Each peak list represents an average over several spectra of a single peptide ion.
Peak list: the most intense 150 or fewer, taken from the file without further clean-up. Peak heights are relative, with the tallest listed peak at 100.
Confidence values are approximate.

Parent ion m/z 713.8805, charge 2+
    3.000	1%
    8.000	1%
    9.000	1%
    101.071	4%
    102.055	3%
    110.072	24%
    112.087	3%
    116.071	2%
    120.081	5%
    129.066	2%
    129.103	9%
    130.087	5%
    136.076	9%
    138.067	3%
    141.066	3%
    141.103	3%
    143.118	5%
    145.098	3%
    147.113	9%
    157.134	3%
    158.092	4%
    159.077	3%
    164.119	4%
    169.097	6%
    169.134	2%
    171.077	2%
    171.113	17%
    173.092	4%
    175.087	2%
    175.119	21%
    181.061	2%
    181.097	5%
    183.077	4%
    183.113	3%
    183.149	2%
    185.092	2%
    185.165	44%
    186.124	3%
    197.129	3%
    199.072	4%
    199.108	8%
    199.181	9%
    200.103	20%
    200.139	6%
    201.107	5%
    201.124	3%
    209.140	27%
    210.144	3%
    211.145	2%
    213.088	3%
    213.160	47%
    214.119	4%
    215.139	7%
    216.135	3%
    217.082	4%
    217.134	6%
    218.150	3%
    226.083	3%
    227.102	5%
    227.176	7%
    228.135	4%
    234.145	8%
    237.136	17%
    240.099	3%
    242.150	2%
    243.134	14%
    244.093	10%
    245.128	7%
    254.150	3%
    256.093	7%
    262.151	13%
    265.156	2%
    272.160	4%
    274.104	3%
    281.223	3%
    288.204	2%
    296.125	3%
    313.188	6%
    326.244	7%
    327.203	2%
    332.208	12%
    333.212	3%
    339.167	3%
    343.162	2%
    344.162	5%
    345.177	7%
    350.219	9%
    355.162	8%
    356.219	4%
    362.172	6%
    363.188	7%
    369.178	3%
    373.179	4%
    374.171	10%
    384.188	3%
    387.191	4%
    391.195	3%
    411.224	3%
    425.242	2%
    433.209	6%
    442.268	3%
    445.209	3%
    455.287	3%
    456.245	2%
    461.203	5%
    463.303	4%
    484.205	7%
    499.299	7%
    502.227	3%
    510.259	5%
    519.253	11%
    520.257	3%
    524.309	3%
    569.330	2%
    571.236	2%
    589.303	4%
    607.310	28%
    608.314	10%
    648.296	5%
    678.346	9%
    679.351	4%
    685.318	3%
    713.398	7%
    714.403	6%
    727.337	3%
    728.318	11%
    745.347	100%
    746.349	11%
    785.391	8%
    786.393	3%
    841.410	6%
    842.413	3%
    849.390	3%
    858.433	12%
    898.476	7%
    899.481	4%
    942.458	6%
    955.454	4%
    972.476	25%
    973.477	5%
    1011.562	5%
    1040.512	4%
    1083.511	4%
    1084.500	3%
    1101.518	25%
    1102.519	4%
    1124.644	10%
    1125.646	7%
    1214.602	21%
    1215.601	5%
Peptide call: VLLENIPEQESR [very strong, 99%]
PTMs: none | Chemical formula: C61H103N17O22 | Calculated mass: 1425.7464 Da | Explained intensity: 51% | Cleavages seen: 10 of 11 | Species: Escherichia coli | Order taken from the database: V1-L2
Assignments: Q immonium 101.071; E immonium 102.055; R-NH3 immonium 112.087; y1-NH3 158.092; y1 175.119; int(IP-CO) 183.149; a2 185.165; int(ES-H2O) 199.072; int(PE-CO) 199.108; int(LL-CO) 199.181; int(NI-CO) 200.139; int(IP) 211.145; b2 213.160; int(LE-CO) 215.139; int(ES) 217.082; int(EN-H2O) 226.083; int(PE) 227.102; int(LL) 227.176; int(NI) 228.135; int(LE) 243.134; int(EN) 244.093; y2-NH3 245.128; y2 262.151; b3 326.244; int(PEQ) 355.162; int(LLE) 356.219; y6^2 373.179; y3-NH3 374.171; y3 391.195; b4 455.287; int(PEQE) 484.205; y4-NH3 502.227; y4 519.253; y4 isotope 520.257; b5 569.330; int(PEQES) 571.236; y5 648.296; y6-H2O 727.337; y6-NH3 728.318; y6 745.347; y6 isotope 746.349; y7-NH3 841.410; y7-NH3 isotope 842.413; y7 858.433; y8-NH3 955.454; y8 972.476; y8 isotope 973.477; y9-H2O 1083.511; y9-NH3 1084.500; y9 1101.518; y9 isotope 1102.519; y10 1214.602; y10 isotope 1215.601

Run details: The origin of the sample is Escherichia coli. The fragments were produced by HCD.